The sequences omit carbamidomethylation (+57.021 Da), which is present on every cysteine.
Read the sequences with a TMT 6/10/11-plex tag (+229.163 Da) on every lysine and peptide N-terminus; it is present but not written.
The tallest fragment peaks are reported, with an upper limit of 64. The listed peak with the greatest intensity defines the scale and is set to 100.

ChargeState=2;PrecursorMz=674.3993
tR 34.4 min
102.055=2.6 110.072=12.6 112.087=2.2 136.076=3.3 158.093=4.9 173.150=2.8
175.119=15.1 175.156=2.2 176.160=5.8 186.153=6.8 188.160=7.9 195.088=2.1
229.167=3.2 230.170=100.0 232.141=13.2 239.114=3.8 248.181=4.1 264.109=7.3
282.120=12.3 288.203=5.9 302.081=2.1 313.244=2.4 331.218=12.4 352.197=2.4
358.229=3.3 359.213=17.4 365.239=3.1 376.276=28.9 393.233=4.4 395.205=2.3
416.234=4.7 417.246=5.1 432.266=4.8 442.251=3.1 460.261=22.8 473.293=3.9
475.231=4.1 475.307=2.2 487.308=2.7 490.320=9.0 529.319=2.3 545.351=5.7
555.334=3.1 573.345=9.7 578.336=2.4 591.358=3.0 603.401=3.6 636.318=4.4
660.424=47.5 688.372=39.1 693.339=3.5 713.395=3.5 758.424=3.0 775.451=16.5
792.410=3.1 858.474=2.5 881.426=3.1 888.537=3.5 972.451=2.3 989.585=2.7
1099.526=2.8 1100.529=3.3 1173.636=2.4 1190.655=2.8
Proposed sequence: ETIN(deam)GLNK
Probability: 99%
PTMs: deamidation on N4 | Monoisotopic mass: 1346.7811 Da | Mass error: +2.2 ppm | Cleavages seen: 7 of 7 | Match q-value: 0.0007 | Neutral mass: 1346.784 Da | Residues whose order the peaks leave open: none
Identified fragments: 102.06 [imm. E], 230.17 [cleaved tag], 331.22 [a1], 359.21 [b1], 376.28 [y1], 432.27 [a2], 442.25 [b2-H2O], 460.26 [b2], 473.29 [y2-NH3], 490.32 [y2], 545.35 [a3], 555.33 [b3-H2O], 573.35 [b3], 603.40 [y3], 660.42 [y4], 688.37 [b4], 758.42 [y5-NH3], 775.45 [y5], 858.47 [b6], 888.54 [y6], 989.59 [y7]

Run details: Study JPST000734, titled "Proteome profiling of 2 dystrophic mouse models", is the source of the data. The sample was obtained from Mus musculus. The sample: strain: C57BL/6 background; material: tibialis anterior muscle; health: mixed: healthy and Duchenne muscular dystrophy models; time: 80 weeks of age; multiplexed genotypes: wild type, mdx, mdx52 (3 mice each); fraction: IEF fraction 23. Digestion protease: trypsin. MS instrument: Q Exactive | fragmentation: HCD.